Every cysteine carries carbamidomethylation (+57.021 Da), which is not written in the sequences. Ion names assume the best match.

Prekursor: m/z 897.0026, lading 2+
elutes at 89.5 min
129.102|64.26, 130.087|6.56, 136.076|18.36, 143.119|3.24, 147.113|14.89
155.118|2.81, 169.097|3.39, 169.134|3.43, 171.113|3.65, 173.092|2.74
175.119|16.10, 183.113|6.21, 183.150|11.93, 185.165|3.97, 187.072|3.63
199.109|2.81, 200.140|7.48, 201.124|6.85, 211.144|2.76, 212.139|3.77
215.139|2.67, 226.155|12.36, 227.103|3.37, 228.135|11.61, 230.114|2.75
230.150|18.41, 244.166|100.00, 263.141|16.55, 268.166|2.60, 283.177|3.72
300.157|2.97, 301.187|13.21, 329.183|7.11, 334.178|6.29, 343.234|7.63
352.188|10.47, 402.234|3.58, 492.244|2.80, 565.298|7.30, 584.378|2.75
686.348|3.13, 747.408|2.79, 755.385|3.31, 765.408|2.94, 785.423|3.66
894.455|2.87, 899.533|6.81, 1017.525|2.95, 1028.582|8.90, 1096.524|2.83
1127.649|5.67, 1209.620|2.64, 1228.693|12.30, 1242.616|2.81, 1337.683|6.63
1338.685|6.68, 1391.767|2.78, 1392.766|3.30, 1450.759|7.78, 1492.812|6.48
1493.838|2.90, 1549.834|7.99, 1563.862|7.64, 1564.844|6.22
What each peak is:
ion	m/z
y1 +K	147.11
y2 +P	244.17
y3 +V	343.23
y6 +GAL	584.38
y9 +MAL	899.53
y10 +E	1028.58
y11 +V	1127.65
y12 +T	1228.69
y13 +Y	1391.77
y14 +T	1492.81
y15 +A	1563.86
b2 +TK	230.15
b3 +A	301.19
b4 +T	402.23
b5 +Y	565.30
b7 +TV	765.41
b8 +E	894.46
b10 +MA	1096.52
b11 +L	1209.62
b13 +GA	1337.68
b14 +L	1450.76
b15 +V	1549.83
y1-18	129.10
y1-17	130.09
y2-18	226.16
b2-18	212.14
b3-18	283.18
b7-18	747.41
internal LG-28	143.12
internal LG	171.11
internal AT	173.09
internal TV-18	183.11
internal KA	200.14
internal TV	201.12
immonium Y	136.08
b13 13C	1338.69
y13 13C	1392.77
Suggested sequence: TKATYTVEMALGALVPK
Certainty: fairly high
Alternative assignments: none
Modifications: none | Monoisotopic mass: 1791.9805 Da | Intensity explained: 74% | Backbone bonds with an ion: 13 of 16 | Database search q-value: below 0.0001 | Protein: Cyclase/dehydrase (MXAN_4454, Q1D3Z8) | Protein positions: 100-116 | Organism: Myxococcus xanthus | Measured neutral mass: 1791.991 Da | Stretches of unproven order: T1-K2, M9-A10, G12-A13

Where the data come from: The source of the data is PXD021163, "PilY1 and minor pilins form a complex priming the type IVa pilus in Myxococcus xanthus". The analysed material came from Myxococcus xanthus DK 1622. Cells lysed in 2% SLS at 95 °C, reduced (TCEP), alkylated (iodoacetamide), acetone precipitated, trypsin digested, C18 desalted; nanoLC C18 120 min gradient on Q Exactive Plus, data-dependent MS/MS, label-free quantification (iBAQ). Sample details: strain: DK1622 derivative. enzyme=trypsin.